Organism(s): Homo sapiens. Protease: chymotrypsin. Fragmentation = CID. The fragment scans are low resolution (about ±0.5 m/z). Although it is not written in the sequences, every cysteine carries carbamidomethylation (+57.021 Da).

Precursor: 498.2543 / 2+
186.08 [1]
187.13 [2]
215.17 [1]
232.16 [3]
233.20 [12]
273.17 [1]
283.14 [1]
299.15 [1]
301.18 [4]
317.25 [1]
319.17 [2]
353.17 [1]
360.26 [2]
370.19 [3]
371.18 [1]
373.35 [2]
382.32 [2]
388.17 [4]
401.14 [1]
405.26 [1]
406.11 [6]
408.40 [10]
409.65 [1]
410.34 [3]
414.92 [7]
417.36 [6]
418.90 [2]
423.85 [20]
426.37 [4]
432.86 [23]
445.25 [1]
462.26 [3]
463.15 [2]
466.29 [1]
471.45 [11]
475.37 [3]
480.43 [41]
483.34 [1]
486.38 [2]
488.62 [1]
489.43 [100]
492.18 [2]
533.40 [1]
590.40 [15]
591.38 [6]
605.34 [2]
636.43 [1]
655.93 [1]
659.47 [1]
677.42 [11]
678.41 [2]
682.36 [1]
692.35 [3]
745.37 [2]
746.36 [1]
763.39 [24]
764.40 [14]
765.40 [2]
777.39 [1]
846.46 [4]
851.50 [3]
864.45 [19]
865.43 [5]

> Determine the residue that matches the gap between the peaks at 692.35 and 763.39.
Taking the difference yields 71.04, in agreement with alanine (A), residue mass 71.04.

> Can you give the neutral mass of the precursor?
994.494 Da, calculated as (m/z − 1.00728) × 2.

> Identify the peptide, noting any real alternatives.
SGSKSGTSATL
Certainty: secure
Lower-ranked matches: n/a

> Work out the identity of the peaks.
489.43 is prec-H2O++; 763.39 is b9; 432.86 is b10++; 423.85 is b10-H2O++; 864.45 is b10; 233.20 is y2; 865.43 is b10 13C; 426.37 is y9++; 846.46 is b10-H2O; 232.16 is b3; 692.35 is b8; 851.50 is y9; 486.38 is b6-H2O

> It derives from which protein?
Immunoglobulin lambda variable 1-51 (IGLV1-51, P01701), residues 83 to 93.